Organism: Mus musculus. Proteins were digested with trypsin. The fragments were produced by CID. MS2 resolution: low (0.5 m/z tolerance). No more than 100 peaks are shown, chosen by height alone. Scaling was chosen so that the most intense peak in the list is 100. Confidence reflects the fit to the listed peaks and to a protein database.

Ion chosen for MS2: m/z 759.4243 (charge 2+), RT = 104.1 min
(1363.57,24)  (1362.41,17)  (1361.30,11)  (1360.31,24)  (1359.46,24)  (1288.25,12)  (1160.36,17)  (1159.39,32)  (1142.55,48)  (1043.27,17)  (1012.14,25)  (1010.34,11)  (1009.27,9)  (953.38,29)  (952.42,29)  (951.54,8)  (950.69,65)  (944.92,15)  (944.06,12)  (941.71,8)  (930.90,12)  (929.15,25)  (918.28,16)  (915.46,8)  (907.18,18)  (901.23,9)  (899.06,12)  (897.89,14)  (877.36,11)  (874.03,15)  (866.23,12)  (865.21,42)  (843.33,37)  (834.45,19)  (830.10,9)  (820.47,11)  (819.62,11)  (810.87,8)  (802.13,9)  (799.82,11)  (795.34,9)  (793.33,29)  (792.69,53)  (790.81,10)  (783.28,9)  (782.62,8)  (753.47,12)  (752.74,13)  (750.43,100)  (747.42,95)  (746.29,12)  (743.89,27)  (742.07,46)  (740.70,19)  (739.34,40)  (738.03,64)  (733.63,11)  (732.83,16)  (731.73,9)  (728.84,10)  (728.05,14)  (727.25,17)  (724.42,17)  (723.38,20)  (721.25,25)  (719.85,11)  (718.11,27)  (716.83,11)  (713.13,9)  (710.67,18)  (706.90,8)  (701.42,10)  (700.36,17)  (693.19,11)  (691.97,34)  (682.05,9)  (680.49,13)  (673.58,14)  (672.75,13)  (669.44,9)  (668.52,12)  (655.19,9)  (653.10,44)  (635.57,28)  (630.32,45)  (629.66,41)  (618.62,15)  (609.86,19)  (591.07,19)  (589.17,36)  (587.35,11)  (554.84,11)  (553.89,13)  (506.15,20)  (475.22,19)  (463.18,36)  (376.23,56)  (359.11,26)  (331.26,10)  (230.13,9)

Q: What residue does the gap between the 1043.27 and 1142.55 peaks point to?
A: The residue matching the gap of 99.28 is valine (V), residue mass 99.07.

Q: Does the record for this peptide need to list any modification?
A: Yes, namely a TMT 6/10/11-plex tag on the N-terminus and a TMT 6/10/11-plex tag on K8.

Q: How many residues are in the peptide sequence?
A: Its length is 8 residues.

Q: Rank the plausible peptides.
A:
- (tmt)-EFFFENVK(tmt)	high

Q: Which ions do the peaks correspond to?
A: 750.43: precursor-H2O++, 376.23: y1, 1142.55: b7, 653.10: b3, 865.21: y5, 589.17: y3, 1159.39: y7, 718.11: y4, 359.11: b1 or y1-NH3, 929.15: b5, 506.15: b2, 475.22: y2, 1043.27: b6, 1160.36: y7 isotope, 866.23: y5 isotope